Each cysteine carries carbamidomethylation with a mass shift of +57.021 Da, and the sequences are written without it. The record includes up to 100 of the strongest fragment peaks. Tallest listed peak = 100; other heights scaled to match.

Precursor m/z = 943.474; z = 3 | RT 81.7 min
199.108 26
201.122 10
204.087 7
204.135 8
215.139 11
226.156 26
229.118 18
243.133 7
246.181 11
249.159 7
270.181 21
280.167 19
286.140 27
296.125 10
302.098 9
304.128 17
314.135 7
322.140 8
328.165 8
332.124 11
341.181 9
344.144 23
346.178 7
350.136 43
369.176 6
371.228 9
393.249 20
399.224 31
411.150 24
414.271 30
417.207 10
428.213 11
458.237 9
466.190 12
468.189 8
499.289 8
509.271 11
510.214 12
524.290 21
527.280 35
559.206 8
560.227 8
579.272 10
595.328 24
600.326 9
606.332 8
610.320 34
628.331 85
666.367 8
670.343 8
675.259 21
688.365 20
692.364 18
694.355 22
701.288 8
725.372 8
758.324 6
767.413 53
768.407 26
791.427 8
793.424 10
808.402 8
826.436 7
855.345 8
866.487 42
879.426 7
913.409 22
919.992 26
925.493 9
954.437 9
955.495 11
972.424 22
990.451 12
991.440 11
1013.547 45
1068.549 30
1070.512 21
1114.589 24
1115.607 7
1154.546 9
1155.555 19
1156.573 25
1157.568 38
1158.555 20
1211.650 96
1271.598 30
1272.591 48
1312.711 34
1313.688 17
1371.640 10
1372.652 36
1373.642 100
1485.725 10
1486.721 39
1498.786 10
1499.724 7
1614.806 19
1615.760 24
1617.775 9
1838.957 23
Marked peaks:
m/z 246.181: y2+
m/z 393.249: y3+
m/z 524.290: y4+
m/z 595.328: y5+
m/z 666.367: y6+
m/z 767.413: y7+
m/z 866.487: y8+
m/z 1013.547: y9+
m/z 1114.589: y10+
m/z 1211.650: y11+
m/z 606.332: y11++
m/z 1312.711: y12+
m/z 1498.786: y14+
m/z 1838.957: y17+
m/z 919.992: y17++
m/z 350.136: b3+
m/z 990.451: b9+
m/z 1617.775: b15+
m/z 332.124: b3-H2O+
m/z 560.227: b5-H2O+
m/z 675.259: b6-H2O+
m/z 972.424: b9-H2O+
m/z 322.140: a3+
m/z 296.125: internal DPT-H2O
m/z 314.135: internal DPT
m/z 328.165: internal PTF-H2O
m/z 341.181: internal PKD
m/z 344.144: internal LDD
m/z 346.178: internal PTF
m/z 428.213: internal PKDS
m/z 527.280: internal PKDSV
m/z 628.331: internal PKDSVT
Proposed peptide: EGYLDDPTVPKDSVTPTFVTAAMFVK
Confidence: firm
Modifications: none
Formula: C129H198N28O41S
Monoisotopic mass: 2827.3990 Da
Likely co-fragmented peptide: IGVELTDSNYVLLCMR (2+, m/z 941.97): b3+ 270.181, b4+ 399.224, y3+ 466.190, y4+ 579.272, y5+ 692.364, y6+ 791.427, y11+ 1371.640

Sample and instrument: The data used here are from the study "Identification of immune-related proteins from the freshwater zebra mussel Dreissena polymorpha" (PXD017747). The analysed material came from Dreissena polymorpha. Proteins were subjected to digestion with trypsin. Which instrument? Q Exactive HF.